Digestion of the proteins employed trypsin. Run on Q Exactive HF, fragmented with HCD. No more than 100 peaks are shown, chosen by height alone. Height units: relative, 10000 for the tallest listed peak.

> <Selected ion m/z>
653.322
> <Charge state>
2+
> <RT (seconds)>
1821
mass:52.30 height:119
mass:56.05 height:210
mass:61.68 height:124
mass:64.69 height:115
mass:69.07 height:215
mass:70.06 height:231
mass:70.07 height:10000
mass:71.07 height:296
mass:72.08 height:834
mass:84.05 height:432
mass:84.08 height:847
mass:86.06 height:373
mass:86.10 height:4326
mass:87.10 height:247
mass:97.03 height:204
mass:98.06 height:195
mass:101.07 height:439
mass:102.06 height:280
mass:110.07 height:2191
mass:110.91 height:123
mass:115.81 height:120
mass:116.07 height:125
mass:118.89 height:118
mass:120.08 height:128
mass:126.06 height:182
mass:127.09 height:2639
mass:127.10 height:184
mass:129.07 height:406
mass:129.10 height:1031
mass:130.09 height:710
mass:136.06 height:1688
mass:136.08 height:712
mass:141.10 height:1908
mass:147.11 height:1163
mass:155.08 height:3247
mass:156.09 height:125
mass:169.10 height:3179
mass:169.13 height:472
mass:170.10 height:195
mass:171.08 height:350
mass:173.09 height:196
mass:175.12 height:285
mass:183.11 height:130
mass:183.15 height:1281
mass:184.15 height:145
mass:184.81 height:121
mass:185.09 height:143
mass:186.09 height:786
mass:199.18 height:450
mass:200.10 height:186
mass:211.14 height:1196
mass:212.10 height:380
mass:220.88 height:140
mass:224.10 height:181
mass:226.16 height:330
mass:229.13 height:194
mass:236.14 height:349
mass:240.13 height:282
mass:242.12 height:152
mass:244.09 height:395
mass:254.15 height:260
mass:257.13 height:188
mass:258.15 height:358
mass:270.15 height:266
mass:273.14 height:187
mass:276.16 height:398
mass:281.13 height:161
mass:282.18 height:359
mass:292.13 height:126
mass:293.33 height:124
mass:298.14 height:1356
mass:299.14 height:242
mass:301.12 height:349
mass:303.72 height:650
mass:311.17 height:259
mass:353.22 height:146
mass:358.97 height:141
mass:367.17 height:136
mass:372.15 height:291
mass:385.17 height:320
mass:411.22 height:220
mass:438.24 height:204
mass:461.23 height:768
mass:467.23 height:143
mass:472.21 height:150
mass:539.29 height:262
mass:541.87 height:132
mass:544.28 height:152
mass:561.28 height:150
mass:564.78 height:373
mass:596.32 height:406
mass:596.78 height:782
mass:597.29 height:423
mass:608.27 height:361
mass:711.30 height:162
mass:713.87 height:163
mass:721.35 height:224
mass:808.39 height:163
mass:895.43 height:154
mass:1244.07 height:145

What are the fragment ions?
147.11: y1 +K, 276.16: y2 +E, 461.23: y4 +GQ, 608.27: y5 +M[+15.9949], 721.35: y6 +L, 808.39: y7 +S, 895.43: y8 +S, 596.78: y11^2 +PAE, 211.14: b2 +IP, 282.18: b3 +A, 411.22: b4 +E, 129.10: y1-H2O, 130.09: y1-NH3, 258.15: y2-H2O, 544.28: y5-CH4SO, 564.78: y11-CH4SO^2, 183.15: a2, 298.14: internal-PAE, 385.17: internal-PAES, 70.07: immonium P, 84.05: immonium E-H2O, 84.08: immonium K-NH3, 86.10: immonium L/I, 101.07: immonium Q, 102.06: immonium E, 71.07: immonium P+i, 87.10: immonium L/I+i, 184.15: a2+i, 299.14: internal-PAE+i

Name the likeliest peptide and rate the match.
IPAESSLM[+15.9949]GQEK
Chance of being right: 0.99
Also possible: n/a

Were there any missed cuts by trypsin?
None.

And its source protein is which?
Uncharacterized protein (FTRO_0031420, A0A3F3HA53), residues 166 to 177.

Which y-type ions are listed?
y1, y2, y4, y5, y6, y7, y8 and y11.

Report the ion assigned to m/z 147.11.
The peak at m/z 147.11 is y1: the last residue (K), charge 1+.